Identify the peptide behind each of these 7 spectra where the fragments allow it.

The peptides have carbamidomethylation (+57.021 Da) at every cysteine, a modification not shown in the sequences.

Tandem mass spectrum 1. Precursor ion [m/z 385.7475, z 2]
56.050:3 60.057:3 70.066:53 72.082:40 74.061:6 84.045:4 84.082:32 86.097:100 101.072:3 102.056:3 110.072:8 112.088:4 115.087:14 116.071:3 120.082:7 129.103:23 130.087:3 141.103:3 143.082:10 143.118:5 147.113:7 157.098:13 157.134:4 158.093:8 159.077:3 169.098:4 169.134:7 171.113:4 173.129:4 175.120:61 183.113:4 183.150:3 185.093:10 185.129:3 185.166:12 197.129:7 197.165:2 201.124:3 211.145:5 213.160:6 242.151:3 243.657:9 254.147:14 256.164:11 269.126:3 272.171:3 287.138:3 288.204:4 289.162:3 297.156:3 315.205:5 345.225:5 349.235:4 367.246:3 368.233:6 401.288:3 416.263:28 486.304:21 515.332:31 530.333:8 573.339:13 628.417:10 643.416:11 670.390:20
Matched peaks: 175.120 y1 +R; 345.225 y3 +AV; 416.263 y4 +A; 515.332 y5 +V; 628.417 y6 +I; 143.082 b2 +AA; 256.164 b3 +I; 158.093 y1-NH3; 115.087 a2; 143.118 int. VA-CO; 157.134 int. AI-CO; 171.113 int. VA; 185.129 int. AI; 185.166 int. IV-CO; 213.160 int. IV; 242.151 int. VAA; 72.082 imm V; 86.097 imm L/I; 112.088 imm R-NH3
Candidate sequences:
  AAIVAAVR, probability 70%

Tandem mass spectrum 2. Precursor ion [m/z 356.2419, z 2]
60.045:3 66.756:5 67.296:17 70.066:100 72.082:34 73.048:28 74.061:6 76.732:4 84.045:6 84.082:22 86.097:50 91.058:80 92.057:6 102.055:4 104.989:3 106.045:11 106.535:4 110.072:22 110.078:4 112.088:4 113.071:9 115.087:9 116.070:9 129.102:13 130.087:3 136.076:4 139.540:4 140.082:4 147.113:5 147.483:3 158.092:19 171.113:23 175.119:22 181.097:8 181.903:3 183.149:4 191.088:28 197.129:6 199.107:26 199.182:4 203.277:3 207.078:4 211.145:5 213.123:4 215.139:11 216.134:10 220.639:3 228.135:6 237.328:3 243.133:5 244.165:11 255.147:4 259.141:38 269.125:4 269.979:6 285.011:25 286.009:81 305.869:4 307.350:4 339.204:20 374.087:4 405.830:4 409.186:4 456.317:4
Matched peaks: none
Candidate sequences: unidentified

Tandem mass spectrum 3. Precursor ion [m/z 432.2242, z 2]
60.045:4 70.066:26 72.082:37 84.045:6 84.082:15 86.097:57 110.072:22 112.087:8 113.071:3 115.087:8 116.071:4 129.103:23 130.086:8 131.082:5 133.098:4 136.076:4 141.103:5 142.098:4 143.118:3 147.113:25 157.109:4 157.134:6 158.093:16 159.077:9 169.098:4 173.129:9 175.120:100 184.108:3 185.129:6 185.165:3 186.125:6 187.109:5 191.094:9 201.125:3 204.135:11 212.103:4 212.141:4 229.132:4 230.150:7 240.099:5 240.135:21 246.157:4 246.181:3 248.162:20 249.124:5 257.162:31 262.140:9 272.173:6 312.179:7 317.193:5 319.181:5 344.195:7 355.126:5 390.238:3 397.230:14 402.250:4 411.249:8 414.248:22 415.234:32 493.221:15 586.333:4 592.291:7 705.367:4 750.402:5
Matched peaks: 175.120 y1 +R; 493.221 y4 +GCT; 592.291 y5 +V; 159.077 b2 +SA; 157.109 y1-H2O; 158.093 y1-NH3; 60.045 a1; 131.082 a2; 72.082 imm V; 86.097 imm L/I; 112.087 imm R-NH3
Candidate sequences:
  SALVGCTR, probability 55%

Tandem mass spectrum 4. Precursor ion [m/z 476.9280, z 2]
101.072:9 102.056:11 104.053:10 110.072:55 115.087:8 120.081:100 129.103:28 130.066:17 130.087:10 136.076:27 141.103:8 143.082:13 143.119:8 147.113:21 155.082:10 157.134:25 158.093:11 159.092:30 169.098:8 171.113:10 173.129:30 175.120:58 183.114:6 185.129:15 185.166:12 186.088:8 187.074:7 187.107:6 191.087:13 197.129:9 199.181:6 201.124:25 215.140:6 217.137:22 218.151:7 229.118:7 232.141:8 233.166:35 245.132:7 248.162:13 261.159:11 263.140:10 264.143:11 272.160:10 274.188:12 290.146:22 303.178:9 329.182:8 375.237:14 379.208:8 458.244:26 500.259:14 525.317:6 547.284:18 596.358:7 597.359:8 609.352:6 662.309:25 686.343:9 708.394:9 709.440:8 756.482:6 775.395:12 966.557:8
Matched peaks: none
Candidate sequences: not identified

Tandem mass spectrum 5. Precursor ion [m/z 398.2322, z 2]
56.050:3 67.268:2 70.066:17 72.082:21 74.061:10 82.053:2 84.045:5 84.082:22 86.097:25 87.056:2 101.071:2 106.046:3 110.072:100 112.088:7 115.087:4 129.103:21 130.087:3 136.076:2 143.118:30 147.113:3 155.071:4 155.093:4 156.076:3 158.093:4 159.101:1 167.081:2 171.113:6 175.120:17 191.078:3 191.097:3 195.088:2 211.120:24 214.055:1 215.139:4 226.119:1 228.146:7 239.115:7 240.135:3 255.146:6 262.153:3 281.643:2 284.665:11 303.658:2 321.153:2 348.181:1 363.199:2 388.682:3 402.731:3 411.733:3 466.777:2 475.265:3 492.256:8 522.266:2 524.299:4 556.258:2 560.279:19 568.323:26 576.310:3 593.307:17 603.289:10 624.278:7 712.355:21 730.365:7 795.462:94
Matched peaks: none
Candidate sequences: not identified

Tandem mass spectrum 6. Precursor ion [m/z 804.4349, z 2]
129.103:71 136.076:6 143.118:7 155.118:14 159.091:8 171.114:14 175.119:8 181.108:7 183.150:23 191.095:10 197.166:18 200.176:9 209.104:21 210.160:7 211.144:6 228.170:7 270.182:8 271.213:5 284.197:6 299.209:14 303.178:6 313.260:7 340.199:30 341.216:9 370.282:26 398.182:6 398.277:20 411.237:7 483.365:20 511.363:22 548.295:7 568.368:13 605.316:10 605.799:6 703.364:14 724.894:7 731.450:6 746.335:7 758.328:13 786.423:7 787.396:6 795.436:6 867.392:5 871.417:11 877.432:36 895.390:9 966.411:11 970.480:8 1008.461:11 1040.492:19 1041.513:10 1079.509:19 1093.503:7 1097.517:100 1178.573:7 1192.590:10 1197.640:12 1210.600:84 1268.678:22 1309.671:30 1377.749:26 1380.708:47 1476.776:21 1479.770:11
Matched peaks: none
Candidate sequences: no peptide assigned

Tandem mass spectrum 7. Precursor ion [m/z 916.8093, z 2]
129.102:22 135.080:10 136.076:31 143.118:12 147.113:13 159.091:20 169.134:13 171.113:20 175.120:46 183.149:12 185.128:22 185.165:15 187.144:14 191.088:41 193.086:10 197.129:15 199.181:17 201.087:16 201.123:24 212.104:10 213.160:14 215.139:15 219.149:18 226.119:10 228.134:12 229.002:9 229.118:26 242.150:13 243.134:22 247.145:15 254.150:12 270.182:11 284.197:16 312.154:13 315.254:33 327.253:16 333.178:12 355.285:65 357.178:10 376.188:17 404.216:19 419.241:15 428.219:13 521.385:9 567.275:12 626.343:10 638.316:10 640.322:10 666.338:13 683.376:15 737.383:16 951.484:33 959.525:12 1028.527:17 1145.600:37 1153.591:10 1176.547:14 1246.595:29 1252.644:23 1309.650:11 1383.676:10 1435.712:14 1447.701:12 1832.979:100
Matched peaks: none
Candidate sequences: unknown

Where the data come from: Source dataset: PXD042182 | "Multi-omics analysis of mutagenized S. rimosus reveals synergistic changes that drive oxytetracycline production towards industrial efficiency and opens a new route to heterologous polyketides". The origin of the sample is Streptomyces rimosus subsp. rimosus. The peptides result from digestion with trypsin. Source instrument: Q Exactive HF. The peak lists were processed by MaxQuant, which moves fragments of known charge to their 1+ m/z.